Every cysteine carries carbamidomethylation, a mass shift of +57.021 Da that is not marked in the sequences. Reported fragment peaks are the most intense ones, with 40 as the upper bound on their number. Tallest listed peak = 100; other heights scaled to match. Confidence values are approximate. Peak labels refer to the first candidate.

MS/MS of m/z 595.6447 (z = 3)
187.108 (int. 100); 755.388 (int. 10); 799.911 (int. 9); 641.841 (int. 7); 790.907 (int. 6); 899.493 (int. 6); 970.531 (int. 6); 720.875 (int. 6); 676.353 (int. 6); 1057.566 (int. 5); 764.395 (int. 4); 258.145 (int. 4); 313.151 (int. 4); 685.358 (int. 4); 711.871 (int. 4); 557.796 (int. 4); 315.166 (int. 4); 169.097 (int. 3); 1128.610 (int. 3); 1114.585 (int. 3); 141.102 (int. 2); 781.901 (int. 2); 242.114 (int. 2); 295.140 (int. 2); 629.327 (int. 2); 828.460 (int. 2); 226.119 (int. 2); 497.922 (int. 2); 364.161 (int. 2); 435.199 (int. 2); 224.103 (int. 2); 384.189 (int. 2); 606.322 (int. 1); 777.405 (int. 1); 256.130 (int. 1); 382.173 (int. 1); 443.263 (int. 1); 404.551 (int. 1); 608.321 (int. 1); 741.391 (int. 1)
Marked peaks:
y2 +PA 187.108
y3 +A 258.145
b3 +KAD 315.166
b4 +K 443.263
b6 +AD 629.327
b8 +KA 828.460
b9 +A 899.493
b10 +A 970.531
b11 +S 1057.566
b12 +G 1114.585
b12++ 557.796
b13++ +P 606.322
b14++ +A 641.841
b15++ +S 685.358
b16++ +A 720.875
b17++ +S 764.395
b18++ +A 799.911
y2-H2O 169.097
b15-H2O++ 676.353
b16-H2O++ 711.871
b17-H2O++ 755.388
b18-H2O++ 790.907
int. SGP-H2O 224.103
int. GPA 226.119
int. SGP 242.114
int. PAS 256.130
int. ASGP 313.151
Ranked matches:
1. KADKADKAAASGPASASAPA 99%
Elemental formula: C74H125N23O28; Calculated monoisotopic mass: 1783.9064 Da; Precursor mass error: +3.3 ppm; Explained intensity: 90%; Bond coverage: 14 of 19; Protein match: Integral membrane protein 2C (Itm2c, Q91VK4); Species: Mus musculus; Observed mass: 1783.912 Da; Stretches of unproven order: K1-D3, A5-D6, K7-A8, P19-A20

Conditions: The study identifies MHC class II peptides from Francisella tularensis presented by mouse bone marrow-derived dendritic cells infected with the LVS strain or its dsbA deletion mutant, with lipopolysaccharide-stimulated uninfected cells as controls. It also compares the proteomes of in vitro cultured LVS and LVS dsbA mutant bacteria by label-free quantitation. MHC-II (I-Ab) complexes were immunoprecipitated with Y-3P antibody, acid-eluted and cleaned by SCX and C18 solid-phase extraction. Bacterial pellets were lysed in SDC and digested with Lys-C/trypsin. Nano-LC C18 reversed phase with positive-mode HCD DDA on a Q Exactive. Digestion: none; peptides measured without protease treatment. Instrument | Q Exactive.